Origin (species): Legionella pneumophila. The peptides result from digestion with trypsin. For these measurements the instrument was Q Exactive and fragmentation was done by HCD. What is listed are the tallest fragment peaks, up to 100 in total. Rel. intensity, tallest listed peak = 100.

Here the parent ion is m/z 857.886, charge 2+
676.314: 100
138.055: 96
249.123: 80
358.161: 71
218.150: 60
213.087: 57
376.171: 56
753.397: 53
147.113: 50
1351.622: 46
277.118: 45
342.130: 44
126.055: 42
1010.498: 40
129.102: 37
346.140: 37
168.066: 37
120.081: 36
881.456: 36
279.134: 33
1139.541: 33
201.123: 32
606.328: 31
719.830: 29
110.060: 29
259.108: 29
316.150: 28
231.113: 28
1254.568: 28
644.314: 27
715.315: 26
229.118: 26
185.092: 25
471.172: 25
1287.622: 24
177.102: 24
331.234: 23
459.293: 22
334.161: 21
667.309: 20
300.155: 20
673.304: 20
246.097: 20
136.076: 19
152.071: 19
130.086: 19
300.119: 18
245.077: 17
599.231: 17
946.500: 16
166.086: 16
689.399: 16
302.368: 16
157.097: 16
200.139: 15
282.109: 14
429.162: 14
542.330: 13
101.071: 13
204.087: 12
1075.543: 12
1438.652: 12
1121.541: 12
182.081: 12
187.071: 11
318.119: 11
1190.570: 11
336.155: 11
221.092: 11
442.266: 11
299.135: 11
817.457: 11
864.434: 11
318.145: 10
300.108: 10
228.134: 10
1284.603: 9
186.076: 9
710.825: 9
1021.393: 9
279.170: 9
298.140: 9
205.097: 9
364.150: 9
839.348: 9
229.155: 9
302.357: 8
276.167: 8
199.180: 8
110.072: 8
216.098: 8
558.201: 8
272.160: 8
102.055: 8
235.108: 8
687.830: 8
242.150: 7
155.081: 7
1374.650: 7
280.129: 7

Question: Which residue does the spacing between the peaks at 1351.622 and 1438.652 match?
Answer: Observed 87.030, residue mass 87.032, matched to serine (S).

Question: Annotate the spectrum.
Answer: {"676.31": "y11++", "249.12": "a2", "218.15": "y2", "213.09": "internal-PD", "753.40": "y6", "147.11": "y1", "1351.62": "y11", "277.12": "b2", "342.13": "internal-PDE", "1010.50": "y8", "129.10": "y1-H2O", "346.14": "b3-H2O", "120.08": "imm. F", "881.46": "y7", "1139.54": "y9", "201.12": "y2-NH3", "606.33": "y5", "719.83": "y12++", "259.11": "b2-H2O", "1254.57": "y10", "644.31": "y11-CH4SO++", "185.09": "internal-SP", "471.17": "internal-PDEE", "1287.62": "y11-CH4SO", "331.23": "y3", "459.29": "y4", "667.31": "y11-H2O++", "130.09": "y1-NH3", "300.12": "internal-SPD", "245.08": "internal-DE", "599.23": "internal-PDEEQ", "946.50": "y8-CH4SO", "689.40": "y6-CH4SO", "157.10": "internal-SP-CO", "200.14": "y2-H2O", "282.11": "internal-SPD-H2O", "429.16": "internal-SPDE", "542.33": "y5-CH4SO", "101.07": "imm. Q", "1075.54": "y9-CH4SO", "1438.65": "y12", "1190.57": "y10-CH4SO", "336.16": "a3", "442.27": "y4-NH3", "817.46": "y7-CH4SO", "864.43": "y7-NH3", "710.83": "y12-H2O++", "364.15": "b3", "102.06": "a1", "235.11": "internal-FS", "687.83": "y12-CH4SO++", "242.15": "internal-QL", "1374.65": "y12-CH4SO"}

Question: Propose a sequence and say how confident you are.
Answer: EFSPDEEQFM[+15.9949]QLAK
Posterior probability: 99%

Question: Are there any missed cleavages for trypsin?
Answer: No missed cleavages.

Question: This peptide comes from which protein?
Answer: Peptidoglycan D,D-transpeptidase FtsI (ftsI_1, A0A129GGN6), residues 83 to 96; the same sequence is also encoded elsewhere (other genes: 1).

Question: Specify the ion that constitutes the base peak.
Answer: m/z: 676.314 | Ion: y11++ | Description: the last 11 residues (PDEEQFMQLAK), charge 2+

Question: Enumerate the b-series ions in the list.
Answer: b2 and b3.